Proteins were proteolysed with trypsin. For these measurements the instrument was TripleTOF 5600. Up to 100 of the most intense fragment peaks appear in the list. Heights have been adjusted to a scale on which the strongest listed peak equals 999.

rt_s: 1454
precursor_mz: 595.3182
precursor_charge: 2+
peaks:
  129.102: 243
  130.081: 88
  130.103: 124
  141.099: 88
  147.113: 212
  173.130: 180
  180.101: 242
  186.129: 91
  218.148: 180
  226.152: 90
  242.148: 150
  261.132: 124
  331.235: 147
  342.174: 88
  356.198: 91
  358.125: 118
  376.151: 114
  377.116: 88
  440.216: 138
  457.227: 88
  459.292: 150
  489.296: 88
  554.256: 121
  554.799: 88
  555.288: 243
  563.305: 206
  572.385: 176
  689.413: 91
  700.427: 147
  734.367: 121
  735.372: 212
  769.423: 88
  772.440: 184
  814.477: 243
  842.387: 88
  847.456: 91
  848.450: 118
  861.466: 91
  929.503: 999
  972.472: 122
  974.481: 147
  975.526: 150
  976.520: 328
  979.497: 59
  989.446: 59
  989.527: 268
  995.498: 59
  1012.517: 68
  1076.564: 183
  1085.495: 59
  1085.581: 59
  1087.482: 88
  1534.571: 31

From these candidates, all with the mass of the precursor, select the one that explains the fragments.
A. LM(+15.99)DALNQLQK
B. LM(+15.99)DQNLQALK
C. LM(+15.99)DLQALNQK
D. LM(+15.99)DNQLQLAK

Answer: D

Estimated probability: 99%
Peak identities: 129.10: y1-H2O+, 147.11: y1+, 218.15: y2+, 261.13: b2+, 331.24: y3+, 376.15: b3+, 459.29: y4+, 554.26: b5-CH4SO+, 572.39: y5+, 700.43: y6+, 814.48: y7+, 842.39: b7-NH3+, 929.50: y8+, 972.47: b8+